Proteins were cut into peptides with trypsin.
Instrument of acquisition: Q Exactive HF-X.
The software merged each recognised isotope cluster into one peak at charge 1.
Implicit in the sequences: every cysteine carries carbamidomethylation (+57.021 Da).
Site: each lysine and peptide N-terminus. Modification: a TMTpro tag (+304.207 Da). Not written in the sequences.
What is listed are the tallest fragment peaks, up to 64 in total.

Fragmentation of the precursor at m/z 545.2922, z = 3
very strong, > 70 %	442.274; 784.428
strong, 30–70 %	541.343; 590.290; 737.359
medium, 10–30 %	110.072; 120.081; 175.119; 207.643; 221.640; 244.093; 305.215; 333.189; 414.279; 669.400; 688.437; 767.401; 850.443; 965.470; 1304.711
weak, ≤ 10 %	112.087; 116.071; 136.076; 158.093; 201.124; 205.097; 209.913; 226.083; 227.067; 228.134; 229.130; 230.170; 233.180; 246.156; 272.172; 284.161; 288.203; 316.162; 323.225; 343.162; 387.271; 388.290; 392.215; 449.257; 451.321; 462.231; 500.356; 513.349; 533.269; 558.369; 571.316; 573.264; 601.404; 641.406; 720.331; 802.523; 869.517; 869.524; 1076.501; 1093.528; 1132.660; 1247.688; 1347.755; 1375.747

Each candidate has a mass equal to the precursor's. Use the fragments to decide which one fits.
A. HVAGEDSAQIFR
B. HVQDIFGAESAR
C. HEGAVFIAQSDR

It's B: HVQDIFGAESAR. Series b and y, matched ions: 7 for A, 16 for B and 4 for C.

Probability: 99%
Peak annotations: 784.428 -> b4+, 442.274 -> b1+, 737.359 -> y7+, 590.290 -> y6+, 541.343 -> b2+, 175.119 -> y1+, 965.470 -> y9+, 221.640 -> b1++, 669.400 -> b3+, 110.072 -> immonium H, 414.279 -> a1+, 850.443 -> y8+, 120.081 -> immonium F, 305.215 -> tag ion, 767.401 -> b4-NH3+, 333.189 -> y3+, 244.093 -> QD internal, 513.349 -> a2+, 533.269 -> y5+, 1093.528 -> y10+, 343.162 -> VQD internal, 158.093 -> y1-NH3+, 641.406 -> a3+, 462.231 -> y4+, 1076.501 -> y10-NH3+, 316.162 -> y3-NH3+, 720.331 -> y7-NH3+, 228.134 -> VQ internal, 205.097 -> FG internal, 449.257 -> b5++, 112.087 -> immonium R-NH3, 573.264 -> y6-NH3+, 229.130 -> y2-NH3+, 246.156 -> y2+